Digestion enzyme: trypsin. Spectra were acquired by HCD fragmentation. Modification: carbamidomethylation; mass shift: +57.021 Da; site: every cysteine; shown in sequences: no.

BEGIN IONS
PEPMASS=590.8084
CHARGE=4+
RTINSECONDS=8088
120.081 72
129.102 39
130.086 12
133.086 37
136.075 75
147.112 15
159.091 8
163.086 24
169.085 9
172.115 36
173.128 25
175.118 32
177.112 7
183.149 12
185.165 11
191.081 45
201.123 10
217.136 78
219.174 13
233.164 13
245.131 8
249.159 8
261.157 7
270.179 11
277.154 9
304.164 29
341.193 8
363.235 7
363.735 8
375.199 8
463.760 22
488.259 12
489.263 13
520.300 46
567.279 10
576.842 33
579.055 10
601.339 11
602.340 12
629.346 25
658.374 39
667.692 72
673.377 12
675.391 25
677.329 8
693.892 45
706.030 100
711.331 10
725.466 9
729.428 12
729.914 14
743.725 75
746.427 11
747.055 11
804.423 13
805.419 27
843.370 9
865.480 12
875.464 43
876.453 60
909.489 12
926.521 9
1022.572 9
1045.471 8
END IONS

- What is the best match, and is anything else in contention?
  {"MLDDRGNTAAYLLYAFTRIR": 0.99}

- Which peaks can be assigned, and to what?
  immonium F = 120.081, immonium Y = 136.075, y1 = 175.118, a2 = 217.136, b2 = 245.131, internal YL-CO = 249.159, internal YL = 277.154, y7^2 = 463.760, y8^2 = 520.300, y9^2 = 576.842, y16^3 = 629.346, y10^2 = 658.374, y17^3 = 667.692, y5-NH3 = 675.391, y11^2 = 693.892, y18^3 = 706.030, y19^3 = 743.725, y6-NH3 = 746.427, y15^2 = 865.480, y7-NH3 = 909.489, y7 = 926.521, y8-NH3 = 1022.572, b10 = 1045.471

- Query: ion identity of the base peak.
  Ion y18^3 is the peak at m/z 706.030: the last 18 residues (DDRGNTAAYLLYAFTRIR), charge 3+.

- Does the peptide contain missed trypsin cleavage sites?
  Yes, 2: after R5 and R18.

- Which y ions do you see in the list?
  y1, y7, y8, y9, y10, y11, y15, y16, y17, y18 and y19.

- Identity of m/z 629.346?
  mz=629.346; ion=y16^3; description=the last 16 residues (RGNTAAYLLYAFTRIR), charge 3+